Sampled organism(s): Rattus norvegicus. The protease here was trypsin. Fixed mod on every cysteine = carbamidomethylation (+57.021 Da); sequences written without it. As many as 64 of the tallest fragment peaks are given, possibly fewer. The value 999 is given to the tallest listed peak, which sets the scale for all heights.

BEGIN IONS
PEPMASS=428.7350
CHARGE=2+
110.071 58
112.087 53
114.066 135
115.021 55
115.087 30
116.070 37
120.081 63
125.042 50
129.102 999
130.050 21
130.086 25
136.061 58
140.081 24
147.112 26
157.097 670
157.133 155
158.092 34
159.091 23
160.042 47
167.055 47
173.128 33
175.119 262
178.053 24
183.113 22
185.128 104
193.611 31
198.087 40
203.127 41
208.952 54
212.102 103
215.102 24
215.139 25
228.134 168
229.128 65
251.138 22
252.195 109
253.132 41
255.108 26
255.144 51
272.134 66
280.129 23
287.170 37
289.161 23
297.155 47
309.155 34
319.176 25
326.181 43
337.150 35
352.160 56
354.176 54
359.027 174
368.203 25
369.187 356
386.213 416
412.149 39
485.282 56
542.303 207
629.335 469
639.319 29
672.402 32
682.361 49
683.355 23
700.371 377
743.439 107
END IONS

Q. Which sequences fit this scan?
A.
1. (+43.01)-LASGVPNR [90%]

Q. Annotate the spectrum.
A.
ion	m/z
immonium R-NH3	112.087
a1	129.102
b1	157.097
y1-NH3	158.092
y1	175.119
internal PN	212.102
b2	228.134
y2-NH3	272.134
a3	287.170
y2	289.161
b3-H2O	297.155
b4-H2O	354.176
y3-H2O	368.203
y3-NH3	369.187
y3	386.213
y4	485.282
y5	542.303
y6	629.335
y7	700.371

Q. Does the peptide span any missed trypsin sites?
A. Count: 0.

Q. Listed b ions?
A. b1 and b2.

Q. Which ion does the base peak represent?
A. The annotation at m/z 129.102 is a1, which stands for the first residue (L), charge 1+, minus CO.